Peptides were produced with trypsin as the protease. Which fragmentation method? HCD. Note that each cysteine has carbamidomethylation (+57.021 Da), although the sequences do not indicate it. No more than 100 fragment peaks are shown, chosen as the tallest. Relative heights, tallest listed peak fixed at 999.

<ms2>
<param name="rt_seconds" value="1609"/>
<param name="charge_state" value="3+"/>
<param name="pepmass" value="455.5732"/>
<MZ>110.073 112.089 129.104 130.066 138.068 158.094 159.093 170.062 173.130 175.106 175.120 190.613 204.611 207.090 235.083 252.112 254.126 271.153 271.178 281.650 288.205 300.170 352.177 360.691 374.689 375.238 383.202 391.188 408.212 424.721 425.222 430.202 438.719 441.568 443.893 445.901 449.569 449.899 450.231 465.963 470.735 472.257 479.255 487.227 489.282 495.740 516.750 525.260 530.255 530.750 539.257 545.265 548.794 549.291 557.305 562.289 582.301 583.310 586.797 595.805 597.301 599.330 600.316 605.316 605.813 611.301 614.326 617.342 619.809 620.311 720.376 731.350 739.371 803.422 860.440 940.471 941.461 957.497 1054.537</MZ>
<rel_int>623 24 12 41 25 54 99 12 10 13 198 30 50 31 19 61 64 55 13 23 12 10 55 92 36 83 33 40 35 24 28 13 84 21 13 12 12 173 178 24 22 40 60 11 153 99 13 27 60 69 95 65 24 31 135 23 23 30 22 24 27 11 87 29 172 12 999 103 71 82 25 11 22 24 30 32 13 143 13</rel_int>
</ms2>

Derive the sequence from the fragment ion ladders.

Precursor m/z 455.5732 at 3+ works out to 1363.698 Da neutral mass.

y series | from C-terminus | start H2O + H+ (19.018):
y1 175.120: +156.102 = R
y2 288.205: +113.085 = L/I
y3 375.238: +87.033 = S
y4 489.282: +114.044 = N
y5 617.342: +128.060 = Q
y6 803.422: +186.080 = W
y7 860.440: +57.018 = G
y8 957.497: +97.057 = P
Final y -> MH+: 407.21 = an open gap

For the b series, read from the N-terminus and start from a proton (1.007):
b2 252.112: +251.105 = a gap that may be H + N (this step gives no order)
b3 408.212: +156.100 = R
b5 562.289: +154.077 = a gap that may be G + P (this step gives no order)

Partial sequence: (251.105 Da)RPGWQNSLR. I and L are not distinguished.

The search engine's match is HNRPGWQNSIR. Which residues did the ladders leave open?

251.105: HN, 251.102 by calculation
Total: 1363.686 Da calculated, 1363.698 Da from the precursor.

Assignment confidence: 99%
Peak annotations: 175.120 -> y1+ +R; 288.205 -> y2+ +I; 375.238 -> y3+ +S; 489.282 -> y4+ +N; 617.342 -> y5+ +Q; 803.422 -> y6+ +W; 860.440 -> y7+ +G; 957.497 -> y8+ +P; 479.255 -> y8++; 557.305 -> y9++ +R; 614.326 -> y10++ +N; 252.112 -> b2+ +HN; 408.212 -> b3+ +R; 204.611 -> b3++; 562.289 -> b5+ +PG; 281.650 -> b5++; 374.689 -> b6++ +W; 438.719 -> b7++ +Q; 495.740 -> b8++ +N; 539.257 -> b9++ +S; 595.805 -> b10++ +I; 158.094 -> y1-NH3+; 271.178 -> y2-NH3+; 472.257 -> y4-NH3+; 599.330 -> y5-H2O+; 600.316 -> y5-NH3+; 300.170 -> y5-H2O++; 940.471 -> y8-NH3+; 470.735 -> y8-NH3++; 548.794 -> y9-NH3++; 605.316 -> y10-H2O++; 605.813 -> y10-NH3++; 235.083 -> b2-NH3+; 391.188 -> b3-NH3+; 545.265 -> b5-NH3+; 731.350 -> b6-NH3+; 430.202 -> b7-NH3++; 487.227 -> b8-NH3++; 530.255 -> b9-H2O++; 586.797 -> b10-H2O++; 449.569 -> prec-H2O+++; 449.899 -> prec-NH3+++; 271.153 -> int NR; 110.073 -> immonium H; 112.089 -> immonium R-NH3; 159.093 -> immonium W; 450.231 -> prec-NH3+++ isotope; 549.291 -> y9-NH3++ isotope